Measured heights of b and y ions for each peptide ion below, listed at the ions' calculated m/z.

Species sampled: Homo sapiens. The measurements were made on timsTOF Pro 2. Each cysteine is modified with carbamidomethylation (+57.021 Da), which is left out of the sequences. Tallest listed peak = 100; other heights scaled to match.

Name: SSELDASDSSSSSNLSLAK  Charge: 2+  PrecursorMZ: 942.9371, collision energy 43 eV
304.114 = 69 = b3
331.234 = 60 = y3
417.198 = 63 = b4
532.225 = 43 = b5
603.262 = 35 = b6
819.457 = 75 = y8
993.521 = 50 = y10
1080.553 = 100 = y11
1353.649 = 39 = y14
1467.608 = 52 = b15

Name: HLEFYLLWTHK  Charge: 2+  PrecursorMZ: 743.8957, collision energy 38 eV
251.150 = 51 = b2
380.193 = 63 = b3
527.261 = 91 = b4
571.299 = 100 = y4
690.325 = 40 = b5
797.467 = 6 = y6
803.409 = 80 = b6
916.493 = 17 = b7
960.530 = 46 = y7
1107.599 = 15 = y8
1236.641 = 18 = y9
1349.725 = 47 = y10

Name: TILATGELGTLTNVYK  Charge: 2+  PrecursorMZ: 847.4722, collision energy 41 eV
215.139 = 66 = b2
310.176 = 67 = y2
328.223 = 100 = b3
399.260 = 67 = b4
409.245 = 22 = y3
500.308 = 73 = b5
523.287 = 49 = y4
557.329 = 19 = b6
624.335 = 99 = y5
686.372 = 54 = b7
737.419 = 54 = y6
799.456 = 50 = b8
838.467 = 39 = y7
856.477 = 37 = b9
895.488 = 38 = y8
957.525 = 79 = b10
1008.572 = 36 = y9
1137.615 = 38 = y10
1171.657 = 61 = b12
1194.636 = 41 = y11
1295.684 = 12 = y12
1366.721 = 26 = y13
1479.805 = 17 = y14

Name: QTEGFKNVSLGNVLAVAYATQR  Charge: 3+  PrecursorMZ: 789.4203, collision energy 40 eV
230.114 = 21 = b2
404.225 = 32 = y3
475.262 = 32 = y4
496.246 = 15 = b9^2+
581.299 = 36 = b11^2+
638.320 = 31 = b12^2+
638.326 = 59 = y5
687.854 = 21 = b13^2+
709.363 = 50 = y6
744.396 = 38 = b14^2+
779.915 = 35 = b15^2+
808.431 = 33 = y7
829.449 = 26 = b16^2+
879.468 = 100 = y8
902.507 = 21 = y17^2+
904.452 = 12 = b8
992.552 = 40 = y9
1161.590 = 41 = b11
1262.685 = 20 = y12
1374.701 = 18 = b13

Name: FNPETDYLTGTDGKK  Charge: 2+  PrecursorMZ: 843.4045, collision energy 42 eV
262.119 = 60 = b2
589.262 = 100 = b5
605.325 = 37 = y6
704.289 = 80 = b6
706.373 = 45 = y7
819.457 = 51 = y8
867.352 = 48 = b7
982.520 = 26 = y9
1097.547 = 38 = y10
1198.595 = 50 = y11
1424.690 = 36 = y13

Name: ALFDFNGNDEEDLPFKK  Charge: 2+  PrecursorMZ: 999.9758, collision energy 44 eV
447.224 = 47 = b4
519.329 = 72 = y4
632.413 = 66 = y5
994.427 = 25 = b9
1005.525 = 100 = y8
1123.469 = 100 = b10
1252.512 = 50 = b11
1291.616 = 49 = y11
1367.539 = 49 = b12
1405.659 = 47 = y12
1480.623 = 65 = b13

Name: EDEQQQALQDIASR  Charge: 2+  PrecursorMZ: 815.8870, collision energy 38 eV
262.151 = 56 = y2
333.188 = 100 = y3
374.119 = 32 = b3
446.272 = 40 = y4
502.178 = 32 = b4
561.299 = 38 = y5
630.237 = 28 = b5
689.358 = 39 = y6
758.295 = 52 = b6
802.442 = 40 = y7
829.332 = 26 = b7
873.479 = 64 = y8
942.416 = 49 = b8
1001.537 = 32 = y9
1070.475 = 28 = b9
1129.596 = 18 = y10
1257.655 = 24 = y11
1298.586 = 52 = b11
1369.623 = 37 = b12

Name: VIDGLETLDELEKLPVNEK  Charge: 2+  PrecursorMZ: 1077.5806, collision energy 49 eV
385.208 = 72 = b4
390.198 = 100 = y3
498.292 = 75 = b5
586.320 = 65 = y5
627.335 = 53 = b6
699.404 = 33 = y6
841.467 = 98 = b8
956.494 = 74 = b9
956.541 = 90 = y8
1069.625 = 36 = y9
1198.620 = 40 = b11
1198.668 = 68 = y10
1313.695 = 55 = y11
1327.663 = 46 = b12
1568.842 = 37 = b14